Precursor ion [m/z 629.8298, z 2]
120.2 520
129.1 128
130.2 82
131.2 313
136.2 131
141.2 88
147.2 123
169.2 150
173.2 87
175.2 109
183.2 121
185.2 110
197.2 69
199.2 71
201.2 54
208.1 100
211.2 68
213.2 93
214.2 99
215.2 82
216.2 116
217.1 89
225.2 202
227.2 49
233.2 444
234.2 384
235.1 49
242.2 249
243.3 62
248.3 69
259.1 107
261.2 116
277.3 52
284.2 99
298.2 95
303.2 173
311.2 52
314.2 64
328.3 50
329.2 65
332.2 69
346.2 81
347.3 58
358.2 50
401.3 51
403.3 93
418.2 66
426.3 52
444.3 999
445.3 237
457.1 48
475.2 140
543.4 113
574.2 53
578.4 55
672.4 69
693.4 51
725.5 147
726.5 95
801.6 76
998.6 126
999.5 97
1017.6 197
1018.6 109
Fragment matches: 147.2 = y1, 444.3 = y4, 543.4 = y5, 672.4 = y6, 801.6 = y7, 401.3 = y7(2+), 1017.6 = y9, 242.2 = b2, 129.1 = y1-H2O, 216.2 = y2-H2O, 426.3 = y4-H2O, 225.2 = b2-NH3, 311.2 = b3-H2O, 214.2 = a2, 445.3 = y4 M+1, 1018.6 = y9 M+1
Peptide matches:
1) IQSEEEVPISK | 0.99
Modifications: none
Molecular formula: C54H91N13O21
Mass error: -0.2 ppm
Share of listed intensity explained: 35%
Bonds covered: 6 of 10
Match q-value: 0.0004
Protein's organism: Apis mellifera
Precursor neutral mass: 1257.645 Da

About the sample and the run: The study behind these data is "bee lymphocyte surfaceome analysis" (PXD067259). Derived from Apis mellifera. The study maps the cell surface proteome (surfaceome) of honey bee hemocytes to catalogue proteins that mediate immune cell interactions. Hemocytes were shaved with trypsin to release surface peptides, which were analysed by shotgun proteomics alongside transcriptomics. Sample details: material: hemocytes; extract: cell-surface tryptic shaving peptides. The sample was digested using trypsin. Acquisition: HCD on Orbitrap Exploris 240. Fragment m/z values are accurate only to about 0.5.